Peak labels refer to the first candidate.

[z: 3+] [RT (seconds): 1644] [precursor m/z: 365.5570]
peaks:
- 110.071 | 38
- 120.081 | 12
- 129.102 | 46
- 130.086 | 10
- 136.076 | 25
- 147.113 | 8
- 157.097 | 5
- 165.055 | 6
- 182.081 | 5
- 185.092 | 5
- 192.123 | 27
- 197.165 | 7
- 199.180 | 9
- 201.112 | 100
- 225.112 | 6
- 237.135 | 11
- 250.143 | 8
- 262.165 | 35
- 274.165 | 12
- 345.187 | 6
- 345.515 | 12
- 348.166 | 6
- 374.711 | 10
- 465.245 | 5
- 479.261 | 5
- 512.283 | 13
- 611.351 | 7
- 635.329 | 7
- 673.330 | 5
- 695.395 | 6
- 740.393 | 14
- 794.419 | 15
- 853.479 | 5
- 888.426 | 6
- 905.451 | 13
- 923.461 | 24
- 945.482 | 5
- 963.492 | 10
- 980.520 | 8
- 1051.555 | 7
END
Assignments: 147.11 [y1], 512.28 [y4], 611.35 [y5], 740.39 [y6], 853.48 [y7], 129.10 [y1-H2O], 130.09 [y1-NH3], 110.07 [imm(H)]
Candidates:
1) KILEVHIDK - 80%
2) KIIEVHVEK - 5%
More than one peptide fits the precursor and some of the fragments.
Measured neutral mass: 1093.649 Da

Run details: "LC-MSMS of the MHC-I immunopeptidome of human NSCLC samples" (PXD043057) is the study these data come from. Sample organism: Homo sapiens. The sample: material: lung tumor tissue; clinical group: non-small cell lung carcinoma; extract: MHC class I immunoprecipitation (W6/32), eluted peptides. Take into account that no protease digestion was applied to these peptides. Mass spectrometer used: orbitrap.